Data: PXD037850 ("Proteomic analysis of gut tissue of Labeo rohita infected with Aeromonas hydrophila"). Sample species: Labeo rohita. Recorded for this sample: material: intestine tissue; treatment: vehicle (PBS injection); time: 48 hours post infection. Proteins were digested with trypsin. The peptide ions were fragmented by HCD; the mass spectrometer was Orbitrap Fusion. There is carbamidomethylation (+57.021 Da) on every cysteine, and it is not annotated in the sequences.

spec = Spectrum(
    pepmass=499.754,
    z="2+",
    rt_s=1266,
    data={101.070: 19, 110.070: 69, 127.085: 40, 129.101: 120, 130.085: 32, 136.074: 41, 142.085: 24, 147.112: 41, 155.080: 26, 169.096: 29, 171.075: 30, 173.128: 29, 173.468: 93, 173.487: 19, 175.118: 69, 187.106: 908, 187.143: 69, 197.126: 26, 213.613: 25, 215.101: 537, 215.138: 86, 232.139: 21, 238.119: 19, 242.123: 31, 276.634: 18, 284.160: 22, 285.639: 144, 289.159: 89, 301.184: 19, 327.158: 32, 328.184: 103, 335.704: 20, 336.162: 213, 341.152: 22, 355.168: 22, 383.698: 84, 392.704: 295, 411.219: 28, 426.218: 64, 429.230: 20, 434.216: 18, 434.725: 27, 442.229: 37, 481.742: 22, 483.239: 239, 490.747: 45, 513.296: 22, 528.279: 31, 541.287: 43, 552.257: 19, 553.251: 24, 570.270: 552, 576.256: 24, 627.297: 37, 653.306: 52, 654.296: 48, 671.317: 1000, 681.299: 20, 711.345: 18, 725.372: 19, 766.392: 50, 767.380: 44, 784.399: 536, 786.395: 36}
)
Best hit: DVLTSGHGGR
Confidence: 99%
Modifications: none | Chemical formula: C40H67N15O15 | Cleavages seen: 8 of 9 | Order taken from the database: D1-V2
Peak identities: 110.070 imm. H, 175.118 y1, 187.106 a2, 187.143 LT-CO internal, 197.126 LT-H2O internal, 215.101 b2, 215.138 LT internal, 232.139 y2, 242.123 y5 2+, 276.634 y6-H2O 2+, 285.639 y6 2+, 289.159 y3, 327.158 y7-H2O 2+, 328.184 b3, 336.162 y7 2+, 383.698 y8-H2O 2+, 392.704 y8 2+, 411.219 b4-H2O, 426.218 y4, 429.230 b4, 483.239 y5, 490.747 prec-H2O 2+, 552.257 y6-H2O, 570.270 y6, 653.306 y7-H2O, 654.296 y7-NH3, 671.317 y7, 766.392 y8-H2O, 767.380 y8-NH3, 784.399 y8